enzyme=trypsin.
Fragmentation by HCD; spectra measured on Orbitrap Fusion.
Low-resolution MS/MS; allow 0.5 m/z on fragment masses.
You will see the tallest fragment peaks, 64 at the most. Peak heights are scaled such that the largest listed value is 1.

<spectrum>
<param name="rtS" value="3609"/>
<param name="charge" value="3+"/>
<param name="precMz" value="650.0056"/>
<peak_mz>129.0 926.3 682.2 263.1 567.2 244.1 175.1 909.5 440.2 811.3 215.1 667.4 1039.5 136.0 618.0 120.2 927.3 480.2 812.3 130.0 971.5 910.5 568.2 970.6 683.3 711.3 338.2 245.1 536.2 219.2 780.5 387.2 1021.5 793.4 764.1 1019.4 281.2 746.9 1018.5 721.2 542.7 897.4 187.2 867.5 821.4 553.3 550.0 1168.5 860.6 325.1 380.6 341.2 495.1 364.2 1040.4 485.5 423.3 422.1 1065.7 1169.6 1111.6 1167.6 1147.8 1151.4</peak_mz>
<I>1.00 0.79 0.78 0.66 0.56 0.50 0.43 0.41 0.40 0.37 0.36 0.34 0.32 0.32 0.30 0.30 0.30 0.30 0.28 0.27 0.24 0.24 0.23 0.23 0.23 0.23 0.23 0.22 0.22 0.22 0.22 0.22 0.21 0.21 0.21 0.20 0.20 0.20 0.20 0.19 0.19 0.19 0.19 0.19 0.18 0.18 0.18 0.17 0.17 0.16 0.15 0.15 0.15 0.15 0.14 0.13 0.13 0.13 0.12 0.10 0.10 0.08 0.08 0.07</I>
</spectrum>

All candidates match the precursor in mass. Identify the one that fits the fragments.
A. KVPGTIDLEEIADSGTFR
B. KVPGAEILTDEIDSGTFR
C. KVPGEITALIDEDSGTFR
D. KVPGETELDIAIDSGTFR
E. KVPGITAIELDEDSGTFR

The answer is E.

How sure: firm
Peak identities:
  175.1 y1
  325.1 b3
  364.2 b4-H2O
  423.3 y3
  480.2 y4
  567.2 y5
  568.2 y5+i
  667.4 b7
  682.2 y6
  683.3 y6+i
  780.5 b8
  811.3 y7
  909.5 b9
  926.3 y8
  927.3 y8+i
  1039.5 y9
  1040.4 y9+i
  1151.4 y10-NH3
  1168.5 y10
  1169.6 y10+i